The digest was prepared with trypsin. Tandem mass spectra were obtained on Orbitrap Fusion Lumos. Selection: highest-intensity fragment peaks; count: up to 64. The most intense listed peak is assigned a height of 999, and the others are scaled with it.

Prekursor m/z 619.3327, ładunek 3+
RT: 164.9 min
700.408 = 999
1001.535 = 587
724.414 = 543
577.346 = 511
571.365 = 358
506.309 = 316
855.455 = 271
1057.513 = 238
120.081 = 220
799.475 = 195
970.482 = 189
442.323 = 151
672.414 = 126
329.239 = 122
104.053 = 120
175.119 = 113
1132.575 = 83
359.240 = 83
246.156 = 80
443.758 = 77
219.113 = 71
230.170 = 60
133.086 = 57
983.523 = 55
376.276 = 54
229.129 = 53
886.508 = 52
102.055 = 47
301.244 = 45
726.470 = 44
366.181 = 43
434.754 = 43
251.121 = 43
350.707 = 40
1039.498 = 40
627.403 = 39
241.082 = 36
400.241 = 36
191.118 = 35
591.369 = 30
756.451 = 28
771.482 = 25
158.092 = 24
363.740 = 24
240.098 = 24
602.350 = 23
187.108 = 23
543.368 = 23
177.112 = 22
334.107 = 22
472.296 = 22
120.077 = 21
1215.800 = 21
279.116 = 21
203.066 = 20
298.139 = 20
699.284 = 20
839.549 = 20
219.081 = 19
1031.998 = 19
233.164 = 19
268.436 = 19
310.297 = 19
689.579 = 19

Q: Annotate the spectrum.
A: E immonium = 102.06; M immonium = 104.05; F immonium = 120.08; y(1)-NH3 = 158.09; y(1) = 175.12; internal VS = 187.11; internal FA-CO = 191.12; internal SD = 203.07; internal FA = 219.11; y(2)-NH3 = 229.13; whole tag = 230.17; y(2) = 246.16; internal MF-CO = 251.12; internal MF = 279.12; a(1) = 301.24; b(1) = 329.24; internal SDM = 334.11; y(3) = 359.24; internal FAF = 366.18; b(2) = 442.32; y(4) = 506.31; a(3) = 543.37; b(3) = 571.37; y(5) = 577.35; a(4) = 672.41; b(4) = 700.41; y(6) = 724.41; a(5) = 771.48; b(5) = 799.48; y(7) = 855.46; b(6) = 886.51; y(8) = 970.48; b(7)-H2O = 983.52; b(7) = 1001.54; y(9)-H2O = 1039.50; y(9) = 1057.51; b(8) = 1132.58

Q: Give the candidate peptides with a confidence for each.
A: [+229.1629]-VIEEVSDMFAFIAR
Match probability: 0.99

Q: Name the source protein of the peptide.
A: Prolyl endopeptidase (PREP, A0ABI7VX42), residues 710 to 723.

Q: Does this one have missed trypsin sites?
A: No, none.

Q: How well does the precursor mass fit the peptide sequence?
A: +0.5 ppm, based on a calculated m/z of 619.3324.

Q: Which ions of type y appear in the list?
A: y1, y2, y3, y4, y5, y6, y7, y8 and y9.